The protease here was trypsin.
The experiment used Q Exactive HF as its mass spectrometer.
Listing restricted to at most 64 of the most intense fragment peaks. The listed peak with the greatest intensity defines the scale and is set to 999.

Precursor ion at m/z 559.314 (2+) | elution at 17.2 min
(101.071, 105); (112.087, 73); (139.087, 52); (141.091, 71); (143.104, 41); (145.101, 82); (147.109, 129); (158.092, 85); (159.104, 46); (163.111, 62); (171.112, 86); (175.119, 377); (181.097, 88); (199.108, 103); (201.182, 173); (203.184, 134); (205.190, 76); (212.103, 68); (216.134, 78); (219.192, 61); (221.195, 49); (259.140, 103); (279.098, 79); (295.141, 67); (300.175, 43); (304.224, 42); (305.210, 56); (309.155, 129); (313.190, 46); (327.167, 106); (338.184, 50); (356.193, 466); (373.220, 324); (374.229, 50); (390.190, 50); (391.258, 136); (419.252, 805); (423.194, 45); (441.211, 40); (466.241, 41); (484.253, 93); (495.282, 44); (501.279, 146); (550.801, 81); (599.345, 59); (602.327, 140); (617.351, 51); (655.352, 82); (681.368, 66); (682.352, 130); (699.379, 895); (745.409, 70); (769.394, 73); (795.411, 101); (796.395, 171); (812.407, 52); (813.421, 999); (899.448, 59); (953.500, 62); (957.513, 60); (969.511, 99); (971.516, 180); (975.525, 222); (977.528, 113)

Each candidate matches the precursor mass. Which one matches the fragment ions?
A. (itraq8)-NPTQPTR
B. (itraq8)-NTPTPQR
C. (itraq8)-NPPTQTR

(A)
The number of matched b and y ions is 8 for A, 5 for B and 4 for C.

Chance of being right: 98%
Ion assignments:
m/z 175.119: y1
m/z 373.220: y3
m/z 501.279: y4
m/z 602.327: y5
m/z 699.379: y6
m/z 419.252: b1
m/z 617.351: b3
m/z 745.409: b4
m/z 158.092: y1-NH3
m/z 259.140: y2-NH3
m/z 356.193: y3-NH3
m/z 484.253: y4-NH3
m/z 681.368: y6-H2O
m/z 682.352: y6-NH3
m/z 599.345: b3-H2O
m/z 391.258: a1
m/z 550.801: precursor-NH3++
m/z 171.112: int PT-CO
m/z 181.097: int PT-H2O
m/z 199.108: int PT
m/z 309.155: int PTQ-H2O
m/z 327.167: int PTQ
m/z 101.071: Imm-Q
m/z 112.087: Imm-R-NH3